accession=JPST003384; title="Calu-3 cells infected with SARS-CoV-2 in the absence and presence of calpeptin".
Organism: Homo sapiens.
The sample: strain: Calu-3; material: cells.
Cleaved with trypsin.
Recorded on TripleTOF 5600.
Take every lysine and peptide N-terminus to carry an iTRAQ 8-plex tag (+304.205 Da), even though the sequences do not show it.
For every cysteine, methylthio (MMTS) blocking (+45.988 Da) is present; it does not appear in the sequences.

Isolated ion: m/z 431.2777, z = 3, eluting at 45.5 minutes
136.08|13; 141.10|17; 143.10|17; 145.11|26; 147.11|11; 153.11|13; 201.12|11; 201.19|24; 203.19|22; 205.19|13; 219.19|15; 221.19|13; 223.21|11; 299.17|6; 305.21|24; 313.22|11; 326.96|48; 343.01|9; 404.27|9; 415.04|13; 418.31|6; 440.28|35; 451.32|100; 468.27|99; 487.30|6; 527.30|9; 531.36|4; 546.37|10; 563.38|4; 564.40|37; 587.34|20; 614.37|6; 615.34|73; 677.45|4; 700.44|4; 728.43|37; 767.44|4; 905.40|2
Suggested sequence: AASPPLK
Confidence: 80%
Matched peaks: y1 (451.32), y2 (564.40), b5 (728.43), whole tag (305.21)